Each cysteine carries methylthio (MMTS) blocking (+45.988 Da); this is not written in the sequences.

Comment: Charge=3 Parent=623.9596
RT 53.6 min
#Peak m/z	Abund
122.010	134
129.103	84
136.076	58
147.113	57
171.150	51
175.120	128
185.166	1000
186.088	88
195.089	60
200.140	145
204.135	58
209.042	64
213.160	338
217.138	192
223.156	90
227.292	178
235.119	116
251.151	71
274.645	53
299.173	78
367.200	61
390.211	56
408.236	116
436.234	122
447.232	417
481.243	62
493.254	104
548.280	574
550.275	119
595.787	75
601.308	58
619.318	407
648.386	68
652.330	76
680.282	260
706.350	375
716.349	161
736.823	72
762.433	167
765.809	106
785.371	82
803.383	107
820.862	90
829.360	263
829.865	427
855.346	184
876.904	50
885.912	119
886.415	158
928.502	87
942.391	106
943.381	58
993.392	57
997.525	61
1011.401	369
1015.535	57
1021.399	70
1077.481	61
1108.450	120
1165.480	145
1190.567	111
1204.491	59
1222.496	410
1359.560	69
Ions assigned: 185.166 [a2], 548.280 [y5], 829.865 [y17^2 iso1], 447.232 [y4], 1222.496 [y13], 619.318 [y6], 706.350 [y7], 1011.401 [y10], 213.160 [b2], 829.360 [y17^2], 680.282 [y14^2], 855.346 [y8], 762.433 [b8], 886.415 [y18^2 iso1], 1165.480 [y12], 175.120 [y1], 436.234 [internal-GQLH], 1108.450 [y11], 885.912 [y18^2], 223.156 [internal-LH-28], 186.088 [internal-GQ], 928.502 [b10], 299.173 [internal-LGQ], 736.823 [y15^2], 251.151 [internal-LH], 1359.560 [y14], 648.386 [b6], 997.525 [b11-18], 195.089 [internal-HG], 1204.491 [y13-18], 601.308 [y6-18], 1015.535 [b11], 993.392 [y10-18], 390.211 [y3], 274.645 [y5^2], 876.904 [y18-18^2]
Match: VLGQLHGGPS(-h2o)SCSATGTNR
P(correct): 0.80
Other possibilities: VLGQLHGGPSS(-h2o)CSATGTNR (prob. 0.10)
Localization is not certain.
Neutral mass: 1868.857 Da

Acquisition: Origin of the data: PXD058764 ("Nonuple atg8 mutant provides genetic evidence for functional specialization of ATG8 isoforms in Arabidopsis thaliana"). Material from Arabidopsis thaliana was analysed. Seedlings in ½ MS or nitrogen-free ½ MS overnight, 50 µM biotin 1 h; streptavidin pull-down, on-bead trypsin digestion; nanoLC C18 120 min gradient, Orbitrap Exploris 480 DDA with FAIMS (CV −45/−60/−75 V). Recorded for this sample: strain: Col-0; material: seedlings, 7-day-old; extract: streptavidin pull-down of biotinylated proteins, on-bead trypsin digest. Protein digestion was performed with trypsin. Instrument = Orbitrap Exploris 480; fragmentation = HCD.